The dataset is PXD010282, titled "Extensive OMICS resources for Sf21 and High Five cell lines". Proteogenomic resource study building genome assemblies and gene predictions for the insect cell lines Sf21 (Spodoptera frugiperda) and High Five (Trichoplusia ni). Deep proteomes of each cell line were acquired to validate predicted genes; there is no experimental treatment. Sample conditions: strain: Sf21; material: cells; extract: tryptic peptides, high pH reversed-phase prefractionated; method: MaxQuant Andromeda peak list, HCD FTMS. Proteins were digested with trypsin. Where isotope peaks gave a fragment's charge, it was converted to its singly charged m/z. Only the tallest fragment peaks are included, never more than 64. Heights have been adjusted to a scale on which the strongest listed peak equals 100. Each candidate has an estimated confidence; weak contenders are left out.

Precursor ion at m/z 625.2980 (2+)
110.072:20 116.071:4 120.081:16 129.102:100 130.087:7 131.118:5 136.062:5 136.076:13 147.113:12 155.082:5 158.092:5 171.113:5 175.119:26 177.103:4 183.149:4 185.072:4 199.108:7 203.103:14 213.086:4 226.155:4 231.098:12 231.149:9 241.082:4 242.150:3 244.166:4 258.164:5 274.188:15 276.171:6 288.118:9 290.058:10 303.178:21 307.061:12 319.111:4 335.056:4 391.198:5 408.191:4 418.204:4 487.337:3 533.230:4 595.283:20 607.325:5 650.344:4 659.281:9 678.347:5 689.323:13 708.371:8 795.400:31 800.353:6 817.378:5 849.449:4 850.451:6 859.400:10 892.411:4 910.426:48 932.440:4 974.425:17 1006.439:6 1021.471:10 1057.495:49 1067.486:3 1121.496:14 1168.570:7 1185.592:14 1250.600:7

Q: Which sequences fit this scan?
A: KFDSISM(ox)YSR, 99%

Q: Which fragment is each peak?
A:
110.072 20 none
116.071 4 none
120.081 16 F immonium
129.102 100 none
130.087 7 none
131.118 5 none
136.062 5 none
136.076 13 Y immonium
147.113 12 none
155.082 5 none
158.092 5 y1-NH3
171.113 5 none
175.119 26 y1
177.103 4 none
183.149 4 none
185.072 4 none
199.108 7 none
203.103 14 none
213.086 4 none
226.155 4 none
231.098 12 none
231.149 9 none
241.082 4 none
242.150 3 none
244.166 4 none
258.164 5 none
274.188 15 none
276.171 6 b2
288.118 9 none
290.058 10 none
303.178 21 none
307.061 12 none
319.111 4 none
335.056 4 none
391.198 5 b3
408.191 4 y3-NH3
418.204 4 none
487.337 3 none
533.230 4 none
595.283 20 y5-CH4SO
607.325 5 none
650.344 4 none
659.281 9 y5
678.347 5 b6
689.323 13 none
708.371 8 y6-CH4SO
795.400 31 y7-CH4SO
800.353 6 none
817.378 5 none
849.449 4 none
850.451 6 none
859.400 10 y7
892.411 4 none
910.426 48 y8-CH4SO
932.440 4 none
974.425 17 y8
1006.439 6 none
1021.471 10 none
1057.495 49 y9-CH4SO
1067.486 3 none
1121.496 14 y9
1168.570 7 none
1185.592 14 none
1250.600 7 none

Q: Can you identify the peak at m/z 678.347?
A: m/z: 678.347 | Ion: b6 | Description: the first 6 residues (KFDSIS), charge 1+

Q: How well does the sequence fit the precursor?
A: Theoretical m/z 625.2977; mass error +0.5 ppm.

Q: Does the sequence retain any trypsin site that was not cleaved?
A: Yes, 1; the enzyme did not cut after K1.

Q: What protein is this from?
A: Translation initiation factor eIF2B subunit gamma (LOC118261927, A0A2H1V500, Spodoptera frugiperda), residues 195 to 204.